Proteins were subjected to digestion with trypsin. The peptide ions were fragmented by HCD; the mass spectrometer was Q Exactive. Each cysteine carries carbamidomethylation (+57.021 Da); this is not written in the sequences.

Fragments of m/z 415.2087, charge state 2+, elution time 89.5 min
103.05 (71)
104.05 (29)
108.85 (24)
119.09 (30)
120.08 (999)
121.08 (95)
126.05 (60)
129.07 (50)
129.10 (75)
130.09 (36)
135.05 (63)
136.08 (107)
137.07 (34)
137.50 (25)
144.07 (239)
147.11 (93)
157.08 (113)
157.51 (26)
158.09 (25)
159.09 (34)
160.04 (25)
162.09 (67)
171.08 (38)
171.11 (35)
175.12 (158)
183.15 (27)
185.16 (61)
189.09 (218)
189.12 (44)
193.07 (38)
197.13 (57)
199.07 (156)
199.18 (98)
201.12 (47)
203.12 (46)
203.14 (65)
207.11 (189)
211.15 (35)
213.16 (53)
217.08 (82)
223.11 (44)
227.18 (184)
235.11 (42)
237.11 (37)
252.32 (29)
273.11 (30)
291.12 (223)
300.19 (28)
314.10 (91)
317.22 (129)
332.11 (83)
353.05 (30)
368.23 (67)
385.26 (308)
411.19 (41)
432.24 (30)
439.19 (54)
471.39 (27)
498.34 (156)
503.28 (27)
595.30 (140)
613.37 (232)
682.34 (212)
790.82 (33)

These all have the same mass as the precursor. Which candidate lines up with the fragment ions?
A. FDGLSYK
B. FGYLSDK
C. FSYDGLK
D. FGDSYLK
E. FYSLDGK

FSYDGLK, listed as C. Matched b and y ions: 2 for A, 2 for B, 6 for C, 2 for D and 3 for E.

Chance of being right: 0.98
Explained peaks: 120.08 -> imm(F) | 129.10 -> y1-H2O+ | 130.09 -> y1-NH3+ | 136.08 -> imm(Y) | 147.11 -> y1+ | 207.11 -> a2+ | 235.11 -> b2+ | 300.19 -> y3-NH3+ | 317.22 -> y3+ | 432.24 -> y4+ | 595.30 -> y5+ | 682.34 -> y6+